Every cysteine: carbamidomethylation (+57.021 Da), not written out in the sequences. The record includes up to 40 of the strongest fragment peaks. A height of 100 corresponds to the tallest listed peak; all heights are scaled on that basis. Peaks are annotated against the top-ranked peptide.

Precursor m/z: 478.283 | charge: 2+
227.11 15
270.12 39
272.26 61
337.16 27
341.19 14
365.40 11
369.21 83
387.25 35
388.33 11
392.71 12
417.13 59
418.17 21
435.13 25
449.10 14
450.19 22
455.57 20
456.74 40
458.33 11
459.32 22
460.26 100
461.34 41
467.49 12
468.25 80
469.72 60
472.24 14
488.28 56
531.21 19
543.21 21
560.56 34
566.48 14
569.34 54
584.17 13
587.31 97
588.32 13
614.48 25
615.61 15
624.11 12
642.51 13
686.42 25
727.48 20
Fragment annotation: no ion series assigned
Best match: no confident match

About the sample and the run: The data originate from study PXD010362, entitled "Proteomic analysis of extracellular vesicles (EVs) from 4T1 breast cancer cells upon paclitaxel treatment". Taxon: Mus musculus. The sample: strain: 4T1; material: extracellular vesicles; treatment: paclitaxel; time: 72 h; medium: EV-depleted medium with 5% FBS. The mass spectrometer was LTQ Orbitrap Elite. Fragments were measured at unit resolution, so match them within 0.5 m/z.